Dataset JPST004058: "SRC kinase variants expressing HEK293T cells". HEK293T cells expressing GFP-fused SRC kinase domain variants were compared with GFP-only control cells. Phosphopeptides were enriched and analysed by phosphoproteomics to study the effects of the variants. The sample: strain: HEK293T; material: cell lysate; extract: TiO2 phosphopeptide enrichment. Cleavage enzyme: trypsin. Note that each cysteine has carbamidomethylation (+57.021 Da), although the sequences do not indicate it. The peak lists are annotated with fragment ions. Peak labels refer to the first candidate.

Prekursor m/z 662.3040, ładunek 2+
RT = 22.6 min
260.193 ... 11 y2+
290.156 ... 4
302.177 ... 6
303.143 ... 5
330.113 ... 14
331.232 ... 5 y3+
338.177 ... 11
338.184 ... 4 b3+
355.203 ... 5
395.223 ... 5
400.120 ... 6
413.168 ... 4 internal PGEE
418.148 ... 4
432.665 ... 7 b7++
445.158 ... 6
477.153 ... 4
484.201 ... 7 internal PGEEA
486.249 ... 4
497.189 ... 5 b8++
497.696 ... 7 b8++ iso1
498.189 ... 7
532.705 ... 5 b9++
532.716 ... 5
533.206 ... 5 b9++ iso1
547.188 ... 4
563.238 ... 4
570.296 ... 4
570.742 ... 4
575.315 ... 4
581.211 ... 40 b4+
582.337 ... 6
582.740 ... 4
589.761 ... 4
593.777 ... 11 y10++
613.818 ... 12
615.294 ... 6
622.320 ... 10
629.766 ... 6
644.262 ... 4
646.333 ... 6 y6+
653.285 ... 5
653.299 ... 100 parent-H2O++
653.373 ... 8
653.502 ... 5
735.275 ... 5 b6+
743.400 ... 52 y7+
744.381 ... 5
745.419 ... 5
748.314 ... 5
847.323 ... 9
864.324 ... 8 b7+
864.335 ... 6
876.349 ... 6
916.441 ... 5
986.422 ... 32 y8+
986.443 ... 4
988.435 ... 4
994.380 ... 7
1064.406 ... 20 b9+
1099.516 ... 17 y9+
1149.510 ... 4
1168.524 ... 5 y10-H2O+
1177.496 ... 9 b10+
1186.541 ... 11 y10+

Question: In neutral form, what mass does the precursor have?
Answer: That works out to 1322.593 Da: (m/z − 1.00728) × 2.

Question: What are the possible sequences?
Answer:
* HSIY[Phospho]PGEEAIK, 99%

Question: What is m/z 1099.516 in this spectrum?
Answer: The ion y9+ accounts for m/z 1099.516: the last 9 residues (IYPGEEAIK), charge 1+.